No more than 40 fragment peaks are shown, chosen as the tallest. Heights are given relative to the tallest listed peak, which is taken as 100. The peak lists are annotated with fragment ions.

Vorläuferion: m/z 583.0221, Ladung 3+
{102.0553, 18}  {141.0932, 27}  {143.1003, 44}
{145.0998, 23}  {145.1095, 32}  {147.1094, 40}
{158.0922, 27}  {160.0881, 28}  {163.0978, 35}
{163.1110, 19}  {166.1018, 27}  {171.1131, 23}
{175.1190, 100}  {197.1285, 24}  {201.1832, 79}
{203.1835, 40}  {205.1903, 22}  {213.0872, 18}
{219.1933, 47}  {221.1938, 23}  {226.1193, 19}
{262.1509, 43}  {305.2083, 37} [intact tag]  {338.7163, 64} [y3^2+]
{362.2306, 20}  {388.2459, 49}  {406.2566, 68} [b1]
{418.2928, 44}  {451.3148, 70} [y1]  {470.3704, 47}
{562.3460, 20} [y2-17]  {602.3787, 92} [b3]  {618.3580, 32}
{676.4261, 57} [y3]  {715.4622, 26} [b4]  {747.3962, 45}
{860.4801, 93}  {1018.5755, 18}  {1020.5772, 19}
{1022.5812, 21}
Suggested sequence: [iTRAQ8plex]-TPVIASPTPQK[iTRAQ8plex] (high, 99%)
Precursor error: -3.2 ppm | Protein match: ABC-transporter DevB family protein (MAE_21220, B0JFT9) | Observed mass: 1746.044 Da | Residues the ladder does not order: P2-V3, A5-T8, P9-Q10

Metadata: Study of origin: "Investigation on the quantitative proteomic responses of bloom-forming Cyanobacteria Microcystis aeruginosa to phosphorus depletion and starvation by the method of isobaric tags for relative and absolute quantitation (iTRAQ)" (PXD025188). Source species: Microcystis aeruginosa. Sample conditions: strain: FACHB-905; material: cells; medium: BG-11 with varied phosphorus; time: 7 days; mixed conditions: phosphorus 5.4 mg/L (2 replicates), 0.054 mg/L (3 replicates), 0 mg/L (3 replicates); fraction: SCX fraction 5. Digested with trypsin. The instrument was Q Exactive HF, and the fragmentation method was HCD.